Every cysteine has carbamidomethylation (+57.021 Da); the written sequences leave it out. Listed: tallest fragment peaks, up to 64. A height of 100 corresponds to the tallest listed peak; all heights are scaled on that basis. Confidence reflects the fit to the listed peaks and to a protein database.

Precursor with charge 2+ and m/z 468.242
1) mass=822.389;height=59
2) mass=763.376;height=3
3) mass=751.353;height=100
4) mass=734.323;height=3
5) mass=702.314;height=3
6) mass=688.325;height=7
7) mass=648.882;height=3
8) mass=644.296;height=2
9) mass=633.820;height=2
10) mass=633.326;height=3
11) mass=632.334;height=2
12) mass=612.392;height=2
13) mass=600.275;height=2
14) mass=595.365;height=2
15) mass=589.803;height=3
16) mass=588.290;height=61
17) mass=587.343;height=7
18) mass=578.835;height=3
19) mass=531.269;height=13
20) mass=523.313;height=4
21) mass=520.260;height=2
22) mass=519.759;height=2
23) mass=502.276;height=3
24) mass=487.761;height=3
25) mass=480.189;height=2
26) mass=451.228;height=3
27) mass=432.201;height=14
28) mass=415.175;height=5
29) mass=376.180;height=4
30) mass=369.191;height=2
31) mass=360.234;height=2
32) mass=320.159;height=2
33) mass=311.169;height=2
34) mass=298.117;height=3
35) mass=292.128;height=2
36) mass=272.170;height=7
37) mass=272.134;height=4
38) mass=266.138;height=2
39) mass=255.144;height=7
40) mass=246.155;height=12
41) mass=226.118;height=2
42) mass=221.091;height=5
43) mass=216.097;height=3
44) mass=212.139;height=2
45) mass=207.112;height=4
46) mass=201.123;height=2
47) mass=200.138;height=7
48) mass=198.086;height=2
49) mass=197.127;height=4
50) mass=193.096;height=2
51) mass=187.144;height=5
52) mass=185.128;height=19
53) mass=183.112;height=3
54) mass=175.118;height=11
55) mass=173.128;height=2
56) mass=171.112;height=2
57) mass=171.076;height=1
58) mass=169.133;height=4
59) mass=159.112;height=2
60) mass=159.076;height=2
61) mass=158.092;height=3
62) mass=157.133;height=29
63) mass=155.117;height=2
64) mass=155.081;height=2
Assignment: IAYGVCPR, 0.99
Modified residues: only the fixed ones; Theoretical neutral mass: 934.4695 Da; Explained intensity: 72%; Backbone bonds with an ion: 7 of 7; Residues the ladder does not order: none
Matched peaks:
157.133	a2
158.092	y1-NH3
175.118	y1
185.128	b2
193.096	int(YG-CO)
221.091	int(YG)
255.144	y2-NH3
266.138	y4++
272.170	y2
292.128	int(AYG)
320.159	int(YGV)
376.180	y6++
415.175	y3-NH3
432.201	y3
480.189	int(YGVC)
531.269	y4
588.290	y5
734.323	y6-NH3
751.353	y6
822.389	y7

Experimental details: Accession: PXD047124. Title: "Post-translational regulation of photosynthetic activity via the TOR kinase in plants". Organism(s): Nicotiana benthamiana. Experimental condition: material: leaf; treatment: vehicle (DMSO). Digestion: trypsin. These are HCD spectra acquired on Q Exactive.